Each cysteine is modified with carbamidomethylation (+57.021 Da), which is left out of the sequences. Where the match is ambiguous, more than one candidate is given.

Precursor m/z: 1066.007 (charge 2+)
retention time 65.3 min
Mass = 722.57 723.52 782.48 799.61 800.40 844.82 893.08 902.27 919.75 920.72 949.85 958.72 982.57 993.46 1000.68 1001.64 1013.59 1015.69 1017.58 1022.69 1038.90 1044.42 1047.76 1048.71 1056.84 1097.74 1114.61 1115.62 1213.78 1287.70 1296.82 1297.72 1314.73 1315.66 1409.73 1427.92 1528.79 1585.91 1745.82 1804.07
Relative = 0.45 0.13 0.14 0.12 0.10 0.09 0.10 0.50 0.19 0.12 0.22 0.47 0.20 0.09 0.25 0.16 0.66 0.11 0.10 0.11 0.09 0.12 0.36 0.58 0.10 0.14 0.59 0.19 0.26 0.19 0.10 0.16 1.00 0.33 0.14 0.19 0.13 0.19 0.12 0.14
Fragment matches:
- 722.57: y6+
- 1000.68: y8+
- 1114.61: y9+
- 1213.78: y10+
- 1314.73: y11+
- 1427.92: y12+
- 1528.79: y13+
- 1585.91: y14+
- 1745.82: y15+
- 902.27: y16++
- 958.72: y17++
- 1015.69: y18++
- 1017.58: b10+
- 1409.73: b13+
- 919.75: b17++
- 982.57: y8-H2O+
- 1296.82: y11-H2O+
- 1297.72: y11-NH3+
- 893.08: y16-H2O++
- 799.61: b8-H2O+
- 723.52: y6+ iso1
- 1001.64: y8+ iso1
- 1115.62: y9+ iso1
- 1315.66: y11+ iso1
What it could be:
1. TNIGCGTITVNYDGENKFK: near certain, 99%
PTMs: only the fixed ones | Formula: C91H143N25O32S | Backbone bonds with an ion: 13 of 18 | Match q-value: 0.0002 | Organism: Staphylococcus aureus

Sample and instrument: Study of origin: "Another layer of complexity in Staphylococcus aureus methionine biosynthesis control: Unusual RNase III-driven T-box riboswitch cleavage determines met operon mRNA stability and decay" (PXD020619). The sample was sourced from Staphylococcus aureus subsp. aureus str. Newman. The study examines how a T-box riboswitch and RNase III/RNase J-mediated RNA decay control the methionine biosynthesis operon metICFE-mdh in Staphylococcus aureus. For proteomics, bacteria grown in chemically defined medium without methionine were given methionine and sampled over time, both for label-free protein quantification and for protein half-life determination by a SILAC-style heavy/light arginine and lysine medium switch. Experimental condition: strain: Newman; material: cells; medium: chemically defined medium without methionine; treatment: methionine addition after methionine deprivation; dose: 10 mM methionine; time: 60 min after methionine addition; method: Orbitrap Elite, label-free. Peptides were produced with trypsin as the protease. Fragmentation: CID. Fragments were measured at unit resolution, so match them within 0.5 m/z.